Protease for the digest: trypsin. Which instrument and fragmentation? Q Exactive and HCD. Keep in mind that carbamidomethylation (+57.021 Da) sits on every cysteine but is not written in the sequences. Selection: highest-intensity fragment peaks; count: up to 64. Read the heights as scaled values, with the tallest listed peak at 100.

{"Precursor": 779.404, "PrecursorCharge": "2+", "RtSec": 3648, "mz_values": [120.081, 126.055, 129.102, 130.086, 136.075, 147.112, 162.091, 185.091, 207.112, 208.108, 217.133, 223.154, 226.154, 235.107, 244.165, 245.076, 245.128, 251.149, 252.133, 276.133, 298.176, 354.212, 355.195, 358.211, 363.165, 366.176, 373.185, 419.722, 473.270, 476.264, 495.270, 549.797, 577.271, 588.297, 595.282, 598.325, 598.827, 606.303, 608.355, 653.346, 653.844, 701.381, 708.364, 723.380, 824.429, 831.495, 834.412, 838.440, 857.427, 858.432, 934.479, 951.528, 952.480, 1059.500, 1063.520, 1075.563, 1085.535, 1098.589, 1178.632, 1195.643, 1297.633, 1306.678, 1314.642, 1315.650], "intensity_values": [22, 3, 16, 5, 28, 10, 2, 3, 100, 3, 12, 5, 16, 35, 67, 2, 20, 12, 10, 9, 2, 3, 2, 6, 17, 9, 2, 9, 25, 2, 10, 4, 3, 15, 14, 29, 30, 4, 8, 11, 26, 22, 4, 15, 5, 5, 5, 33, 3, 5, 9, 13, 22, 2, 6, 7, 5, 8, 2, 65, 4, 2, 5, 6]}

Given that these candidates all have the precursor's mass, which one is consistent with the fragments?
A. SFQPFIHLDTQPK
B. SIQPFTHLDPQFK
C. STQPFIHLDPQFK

(A)
b and y ions that find a matching peak: 18 for A, 1 for B and 1 for C.

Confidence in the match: secure
Assigned peaks: 147.11 [y1]; 244.17 [y2]; 473.27 [y4]; 588.30 [y5]; 701.38 [y6]; 838.44 [y7]; 419.72 [y7++]; 951.53 [y8]; 476.26 [y8++]; 1098.59 [y9]; 549.80 [y9++]; 1195.64 [y10]; 598.33 [y10++]; 235.11 [b2]; 363.17 [b3]; 857.43 [b7]; 1085.54 [b9]; 1314.64 [b11]; 129.10 [y1-H2O]; 130.09 [y1-NH3]; 226.15 [y2-H2O]; 354.21 [y3-H2O]; 355.20 [y3-NH3]; 1306.68 [y11-NH3]; 653.35 [y11-H2O++]; 653.84 [y11-NH3++]; 207.11 [a2]; 217.13 [PF-CO internal]; 223.15 [IH-CO internal]; 245.13 [PF internal]; 251.15 [IH internal]; 276.13 [FQ internal]; 358.21 [PFI internal]; 366.18 [HLD internal]; 373.19 [FQP internal]; 495.27 [PFIH internal]; 608.36 [PFIHL internal]; 723.38 [PFIHLD internal]; 120.08 [Imm-F]; 598.83 [y10++ isotope]; 1315.65 [b11 isotope]